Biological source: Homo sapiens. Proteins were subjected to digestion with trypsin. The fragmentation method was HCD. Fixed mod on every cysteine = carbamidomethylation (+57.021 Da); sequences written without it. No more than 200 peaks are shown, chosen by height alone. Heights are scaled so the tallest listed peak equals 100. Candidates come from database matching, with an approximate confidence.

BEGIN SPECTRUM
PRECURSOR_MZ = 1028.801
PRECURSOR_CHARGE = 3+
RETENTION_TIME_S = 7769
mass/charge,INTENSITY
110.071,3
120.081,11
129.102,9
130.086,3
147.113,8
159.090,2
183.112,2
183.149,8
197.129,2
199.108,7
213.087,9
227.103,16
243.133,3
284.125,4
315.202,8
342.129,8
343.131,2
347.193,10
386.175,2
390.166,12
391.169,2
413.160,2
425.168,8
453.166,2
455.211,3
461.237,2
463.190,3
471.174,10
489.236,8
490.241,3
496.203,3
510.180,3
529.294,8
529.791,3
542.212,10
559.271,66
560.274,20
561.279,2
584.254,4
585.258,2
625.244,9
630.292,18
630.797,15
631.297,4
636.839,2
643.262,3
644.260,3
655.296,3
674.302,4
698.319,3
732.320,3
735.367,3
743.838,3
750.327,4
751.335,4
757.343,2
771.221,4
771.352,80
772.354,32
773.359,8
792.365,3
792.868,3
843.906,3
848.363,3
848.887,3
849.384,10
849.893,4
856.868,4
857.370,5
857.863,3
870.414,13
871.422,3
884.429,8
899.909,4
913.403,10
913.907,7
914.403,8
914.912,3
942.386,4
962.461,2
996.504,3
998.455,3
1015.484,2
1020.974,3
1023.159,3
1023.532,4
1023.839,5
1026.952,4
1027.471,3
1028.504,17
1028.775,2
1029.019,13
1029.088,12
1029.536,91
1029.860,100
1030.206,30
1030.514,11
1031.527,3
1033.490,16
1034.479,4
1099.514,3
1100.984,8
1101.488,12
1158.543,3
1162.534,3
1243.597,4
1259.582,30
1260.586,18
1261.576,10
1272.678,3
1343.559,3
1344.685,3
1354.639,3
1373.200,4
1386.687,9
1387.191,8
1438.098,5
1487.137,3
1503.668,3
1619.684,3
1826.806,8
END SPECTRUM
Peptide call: IPDEEATKPEGWLDDEPEYVPDPDAEK - 99%
Elemental formula: C136H198N30O52
Calculated monoisotopic mass: 3083.3771 Da
Bond coverage: 15 of 26
From protein: Calnexin (CANX, P27824)
Location: 312-338
Taxon: Homo sapiens
Assigned peaks: 771.352 y7; 559.271 y5; 772.354 y7 iso1; 1259.582 y11; 560.274 y5 iso1; 1260.586 y11 iso1; 630.292 y11^2; 1033.490 y9; 227.103 internal-PE; 630.797 y11^2 iso1; 870.414 y8; 390.166 internal-PEY; 1101.488 y19^2 iso1; 542.212 internal-PDEEA; 347.193 y3; 471.174 internal-PDEE; 913.403 b16^2; 213.087 internal-PD; 129.102 y1-H2O; 625.244 internal-PDPDAE; 147.113 y1; 342.129 internal-PDE; 773.359 y7 iso2; 1100.984 y19^2; 884.429 b8; 425.168 internal-PDPD; 489.236 internal-PEYV; 914.403 b16^2 iso2; 183.149 a2; 199.108 internal-PE-CO; 913.907 b16^2 iso1; 857.370 y15-H2O^2; 584.254 b5; 674.302 y6; 631.297 y11^2 iso2; 284.125 internal-PEG; 848.887 b15^2; 455.211 b4; 496.203 internal-PDPDA; 1503.668 y13; 490.241 internal-PEYV iso1; 871.422 y8 iso1; 698.319 internal-PEGWLD; 643.262 internal-PDEEAT; 130.086 y1-NH3; 914.912 b16^2 iso3; 655.296 b6; 1162.534 y10; 391.169 internal-PEY iso1; 1015.484 y9-H2O; 561.279 y5 iso2; 585.258 b5 iso1; 343.131 internal-PDE iso1; 159.090 W immonium; 386.175 y7^2; 197.129 internal-VP